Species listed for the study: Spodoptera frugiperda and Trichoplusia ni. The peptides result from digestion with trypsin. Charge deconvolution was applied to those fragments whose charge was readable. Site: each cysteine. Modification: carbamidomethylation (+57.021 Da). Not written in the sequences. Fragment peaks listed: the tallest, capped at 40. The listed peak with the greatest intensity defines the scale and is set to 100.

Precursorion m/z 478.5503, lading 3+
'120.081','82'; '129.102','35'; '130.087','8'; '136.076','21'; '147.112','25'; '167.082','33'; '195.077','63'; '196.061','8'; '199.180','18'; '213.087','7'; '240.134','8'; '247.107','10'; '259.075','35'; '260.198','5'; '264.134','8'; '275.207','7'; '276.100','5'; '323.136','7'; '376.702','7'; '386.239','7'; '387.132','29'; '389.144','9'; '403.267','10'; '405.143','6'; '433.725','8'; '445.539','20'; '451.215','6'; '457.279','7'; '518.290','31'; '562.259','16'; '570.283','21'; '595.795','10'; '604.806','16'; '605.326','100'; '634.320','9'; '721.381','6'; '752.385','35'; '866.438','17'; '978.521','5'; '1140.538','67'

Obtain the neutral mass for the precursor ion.
Using (m/z − 1.00728) × 3, the mass is 1432.629 Da.

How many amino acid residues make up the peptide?
Residue count: 11.

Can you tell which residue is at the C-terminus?
Lysine [K].

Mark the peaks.
120.081,immonium F
129.102,y1-H2O
130.087,y1-NH3
136.076,immonium Y
147.112,y1
213.087,b2-CH4SO
259.075,b2-H2O
275.207,y2
276.100,int M(ox)Q
376.702,y6++
386.239,y3-NH3
387.132,b3-H2O
403.267,y3
405.143,b3
433.725,y7++
518.290,y4
570.283,y9-H2O++
605.326,y5
752.385,y6
866.438,y7
1140.538,y9-NH3

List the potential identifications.
EM(ox)QYNFSDQKK - 99%

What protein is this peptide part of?
Adenylosuccinate lyase (LOC118264822, A0A9R0EGT9, Spodoptera frugiperda), residues 30 to 40 (other genes whose proteins hold it: 2).

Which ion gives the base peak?
m/z 605.326 is labelled y5, which refers to the last 5 residues (SDQKK), charge 1+.